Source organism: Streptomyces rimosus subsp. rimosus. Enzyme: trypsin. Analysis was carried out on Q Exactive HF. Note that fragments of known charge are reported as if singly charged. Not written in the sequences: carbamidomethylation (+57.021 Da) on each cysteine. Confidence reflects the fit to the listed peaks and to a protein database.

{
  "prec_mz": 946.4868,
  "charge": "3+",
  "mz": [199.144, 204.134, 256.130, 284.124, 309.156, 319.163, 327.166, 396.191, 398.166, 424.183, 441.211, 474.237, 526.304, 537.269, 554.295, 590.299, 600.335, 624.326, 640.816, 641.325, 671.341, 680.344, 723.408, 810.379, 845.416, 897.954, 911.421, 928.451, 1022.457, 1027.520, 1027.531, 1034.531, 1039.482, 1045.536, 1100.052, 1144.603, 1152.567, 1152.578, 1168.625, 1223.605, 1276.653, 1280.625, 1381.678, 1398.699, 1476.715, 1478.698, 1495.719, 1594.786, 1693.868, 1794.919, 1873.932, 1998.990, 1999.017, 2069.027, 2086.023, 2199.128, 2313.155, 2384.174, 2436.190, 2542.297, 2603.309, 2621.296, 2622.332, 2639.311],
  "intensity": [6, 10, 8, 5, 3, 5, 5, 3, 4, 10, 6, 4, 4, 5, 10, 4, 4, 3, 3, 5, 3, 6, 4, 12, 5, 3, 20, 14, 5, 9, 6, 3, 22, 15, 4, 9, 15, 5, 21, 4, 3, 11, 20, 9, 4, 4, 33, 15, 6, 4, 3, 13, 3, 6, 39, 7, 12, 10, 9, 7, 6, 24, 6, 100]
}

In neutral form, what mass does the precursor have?
A neutral mass of 2836.439 Da follows from (m/z − 1.00728) × 3.

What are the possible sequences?
VVPGTANLSGFTVVNTGAIQTGYRDDGK - confident, 99%

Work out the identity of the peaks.
199.144 → b2
204.134 → y2
256.130 → int. PGT
319.163 → y3
327.166 → int. PGTA
441.211 → int. PGTAN
554.295 → int. PGTANL
640.816 → y12^2
810.379 → y7
897.954 → y17^2
911.421 → y8
1022.457 → y9-NH3
1039.482 → y9
1100.052 → y21^2
1144.603 → b12
1152.567 → y10
1223.605 → y11
1280.625 → y12
1381.678 → y13
1478.698 → y14-NH3
1495.719 → y14
1594.786 → y15
1693.868 → y16
1998.990 → y19
2086.023 → y20
2313.155 → y22
2384.174 → y23
2621.296 → y26-H2O
2639.311 → y26

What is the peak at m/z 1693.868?
The identity of the m/z 1693.868 peak is y16: the last 16 residues (VVNTGAIQTGYRDDGK), charge 1+.